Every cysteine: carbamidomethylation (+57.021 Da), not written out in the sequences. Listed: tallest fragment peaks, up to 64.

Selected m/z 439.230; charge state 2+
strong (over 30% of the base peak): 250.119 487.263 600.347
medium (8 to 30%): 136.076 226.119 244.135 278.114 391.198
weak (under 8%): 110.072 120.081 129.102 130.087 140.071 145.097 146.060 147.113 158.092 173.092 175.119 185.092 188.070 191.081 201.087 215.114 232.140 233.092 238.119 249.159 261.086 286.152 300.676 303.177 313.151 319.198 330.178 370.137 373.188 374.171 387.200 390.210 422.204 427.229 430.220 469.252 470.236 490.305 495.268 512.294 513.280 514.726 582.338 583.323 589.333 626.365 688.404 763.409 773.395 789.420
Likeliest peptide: NYLPSAGR (very high)
Chemical formula: C38H60N12O12; Residues the ladder does not order: none
Fragment matches:
m/z 175.12: y1+
m/z 232.14: y2+
m/z 303.18: y3+
m/z 390.21: y4+
m/z 487.26: y5+
m/z 244.14: y5++
m/z 600.35: y6+
m/z 300.68: y6++
m/z 763.41: y7+
m/z 278.11: b2+
m/z 391.20: b3+
m/z 158.09: y1-NH3+
m/z 215.11: y2-NH3+
m/z 286.15: y3-NH3+
m/z 469.25: y5-H2O+
m/z 582.34: y6-H2O+
m/z 583.32: y6-NH3+
m/z 261.09: b2-NH3+
m/z 373.19: b3-H2O+
m/z 374.17: b3-NH3+
m/z 470.24: b4-H2O+
m/z 250.12: a2+
m/z 185.09: internal PS
m/z 313.15: internal PSAG
m/z 136.08: imm Y

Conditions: The sample comes from Homo sapiens. The data were collected using HCD fragmentation.